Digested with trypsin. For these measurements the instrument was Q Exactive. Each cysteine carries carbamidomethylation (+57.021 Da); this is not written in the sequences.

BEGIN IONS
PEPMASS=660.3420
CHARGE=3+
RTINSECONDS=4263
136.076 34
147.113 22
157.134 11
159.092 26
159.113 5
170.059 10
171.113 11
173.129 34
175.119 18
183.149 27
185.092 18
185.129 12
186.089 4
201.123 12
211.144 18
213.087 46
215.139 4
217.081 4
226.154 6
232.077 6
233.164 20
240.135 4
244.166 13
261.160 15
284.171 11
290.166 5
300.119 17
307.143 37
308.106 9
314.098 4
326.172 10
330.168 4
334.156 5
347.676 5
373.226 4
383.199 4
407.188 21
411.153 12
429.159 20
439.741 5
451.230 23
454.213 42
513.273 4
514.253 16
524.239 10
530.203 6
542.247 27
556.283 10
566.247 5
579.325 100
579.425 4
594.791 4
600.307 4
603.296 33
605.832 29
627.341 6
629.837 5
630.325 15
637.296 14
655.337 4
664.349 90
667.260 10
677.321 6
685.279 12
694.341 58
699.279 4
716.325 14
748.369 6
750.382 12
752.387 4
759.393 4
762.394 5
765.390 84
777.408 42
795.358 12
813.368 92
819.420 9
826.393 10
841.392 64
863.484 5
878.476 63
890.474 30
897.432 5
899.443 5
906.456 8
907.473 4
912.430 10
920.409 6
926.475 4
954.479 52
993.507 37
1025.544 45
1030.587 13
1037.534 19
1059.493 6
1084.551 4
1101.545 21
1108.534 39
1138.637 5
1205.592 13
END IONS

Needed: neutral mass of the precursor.
Neutral mass = 3 × (m/z − 1.00728) = 1978.004 Da.

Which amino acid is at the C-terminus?
Lysine (K)

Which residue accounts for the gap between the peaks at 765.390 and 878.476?
The two peaks differ by 113.086; this matches leucine or isoleucine (L/I), residue mass 113.084.

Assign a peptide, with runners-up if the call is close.
KPM[+15.9949]TGYFLFLADFREK (firm, 99%)

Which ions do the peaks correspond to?
y(1) +K 147.11; y(4) +FRE 579.33; y(4) 2+ 290.17; y(5) +D 694.34; y(5) 2+ 347.68; y(6) +A 765.39; y(6) 2+ 383.20; y(7) +L 878.48; y(7) 2+ 439.74; y(8) +F 1025.54; y(8) 2+ 513.27; y(9) +L 1138.64; b(2) +KP 226.15; b(7) 841.39; b(8) +L 954.48; b(9) +F 1101.55; y(5)-NH3 677.32; y(6)-NH3 748.37; b(6)-CH4SO 630.33; b(8)-CH4SO 890.47; a(8) 926.48; immonium Y 136.08

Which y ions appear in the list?
y1, y4, y5, y6, y7, y8 and y9.

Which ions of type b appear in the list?
b2, b7, b8 and b9.

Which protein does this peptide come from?
HMG box domain-containing protein (DPMN_122294, A0A9D4JQ96), residues 105 to 120 (shared; other genes: 1).

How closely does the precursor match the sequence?
Calculated m/z: 660.3414; error: +1.0 ppm.